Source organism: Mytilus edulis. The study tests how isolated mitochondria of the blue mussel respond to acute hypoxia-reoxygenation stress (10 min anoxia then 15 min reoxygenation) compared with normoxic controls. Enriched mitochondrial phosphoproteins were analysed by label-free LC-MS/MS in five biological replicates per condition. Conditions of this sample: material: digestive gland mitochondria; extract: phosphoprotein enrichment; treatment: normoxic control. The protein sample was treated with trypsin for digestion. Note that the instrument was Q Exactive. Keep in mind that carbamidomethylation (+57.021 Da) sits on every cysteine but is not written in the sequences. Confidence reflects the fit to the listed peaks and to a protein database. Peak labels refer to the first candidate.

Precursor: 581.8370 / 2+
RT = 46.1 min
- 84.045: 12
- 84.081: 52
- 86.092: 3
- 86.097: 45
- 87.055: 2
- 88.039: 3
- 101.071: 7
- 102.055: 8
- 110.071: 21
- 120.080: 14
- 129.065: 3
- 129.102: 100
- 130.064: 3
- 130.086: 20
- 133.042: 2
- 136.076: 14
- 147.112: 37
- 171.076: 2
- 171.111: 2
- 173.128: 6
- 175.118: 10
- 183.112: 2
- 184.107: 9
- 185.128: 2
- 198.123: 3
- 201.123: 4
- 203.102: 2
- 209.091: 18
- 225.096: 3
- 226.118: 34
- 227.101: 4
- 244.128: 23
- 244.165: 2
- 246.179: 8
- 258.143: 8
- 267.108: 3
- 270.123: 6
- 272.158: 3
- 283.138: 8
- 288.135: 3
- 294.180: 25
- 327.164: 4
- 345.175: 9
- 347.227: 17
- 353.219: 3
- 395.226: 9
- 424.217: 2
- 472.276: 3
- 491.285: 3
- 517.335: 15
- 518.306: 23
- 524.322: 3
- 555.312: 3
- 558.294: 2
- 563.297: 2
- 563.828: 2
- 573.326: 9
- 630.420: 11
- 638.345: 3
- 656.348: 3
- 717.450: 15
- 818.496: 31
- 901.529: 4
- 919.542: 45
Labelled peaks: immonium K-NH3 at 84.081, immonium L/I at 86.097, a1 at 88.039, y1-H2O at 129.102, y1-NH3 at 130.086, y1 at 147.112, LG internal at 171.111, SL-CO internal at 173.128, SL-H2O internal at 183.112, SL internal at 201.123, TT internal at 203.102, b2-H2O at 226.118, b2-NH3 at 227.101, b2 at 244.128, y2 at 246.179, SLG internal at 258.143, GIT internal at 272.158, b3-H2O at 327.164, b3 at 345.175, y3 at 347.227, y5 at 517.335, y10++ at 524.322, parent-NH3++ at 573.326, y6 at 630.420, y7 at 717.450, y8 at 818.496, y9-H2O at 901.529, y9 at 919.542
Suggested sequence: DKTTSLGITVK (99%)
Mods: none; Elemental formula: C50H91N13O18; Theoretical neutral mass: 1161.6605 Da; Backbone bonds with an ion: 9 of 10; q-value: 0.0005; Neutral mass: 1161.659 Da; Stretches of unproven order: G7-I8